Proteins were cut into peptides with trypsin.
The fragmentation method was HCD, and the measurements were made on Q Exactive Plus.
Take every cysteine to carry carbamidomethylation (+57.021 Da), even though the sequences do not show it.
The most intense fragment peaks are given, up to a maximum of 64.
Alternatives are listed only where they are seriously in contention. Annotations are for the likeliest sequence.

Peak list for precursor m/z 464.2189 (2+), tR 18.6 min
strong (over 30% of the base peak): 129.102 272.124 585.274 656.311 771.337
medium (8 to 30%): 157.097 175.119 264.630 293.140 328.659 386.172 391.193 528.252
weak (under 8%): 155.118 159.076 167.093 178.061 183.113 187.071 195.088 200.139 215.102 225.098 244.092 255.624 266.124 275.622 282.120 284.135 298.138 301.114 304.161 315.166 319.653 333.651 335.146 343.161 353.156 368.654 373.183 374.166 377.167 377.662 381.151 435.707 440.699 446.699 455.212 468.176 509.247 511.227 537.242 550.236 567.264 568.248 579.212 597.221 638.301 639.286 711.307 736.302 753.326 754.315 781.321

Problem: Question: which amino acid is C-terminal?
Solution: R = arginine.

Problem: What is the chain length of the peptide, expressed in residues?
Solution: Residues: 9.

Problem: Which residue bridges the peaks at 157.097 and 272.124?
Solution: For a gap of 115.027, the match is aspartate (D), with residue mass 115.027.

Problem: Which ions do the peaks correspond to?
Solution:
129.102  a2
157.097  b2
159.076  DA-CO internal
167.093  GH-CO internal
175.119  y1
187.071  DA internal
195.088  GH internal
215.102  VD internal
225.098  HS internal
244.092  DAG internal
255.624  y4-H2O^2+
264.630  y4^2+
266.124  AGH internal
272.124  b3
282.120  GHS internal
284.135  y5-H2O^2+
293.140  y5^2+
304.161  y2
315.166  a4
319.653  y6-H2O^2+
328.659  y6^2+
343.161  b4
353.156  AGHS internal
373.183  y3-H2O
374.166  y3-NH3
377.662  y7-NH3^2+
381.151  DAGH internal
386.172  y7^2+
391.193  y3
435.707  y8^2+
455.212  prec-H2O^2+
509.247  a6
511.227  y4-NH3
528.252  y4
537.242  b6
567.264  y5-H2O
568.248  y5-NH3
585.274  y5
638.301  y6-H2O
639.286  y6-NH3
656.311  y6
754.315  y7-NH3
771.337  y7

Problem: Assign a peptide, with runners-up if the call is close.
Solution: {"GVDAGHSER": 0.99}

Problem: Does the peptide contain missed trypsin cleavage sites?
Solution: There are none.

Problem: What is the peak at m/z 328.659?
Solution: The peak at m/z 328.659 is the ion y6^2+, which here means the last 6 residues (AGHSER), charge 2+.

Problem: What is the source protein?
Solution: Alpha-crystallin A chain (CRYAA, P02470), residues 149 to 157.

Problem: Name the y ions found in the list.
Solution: y1, y2, y3, y4, y5, y6, y7 and y8.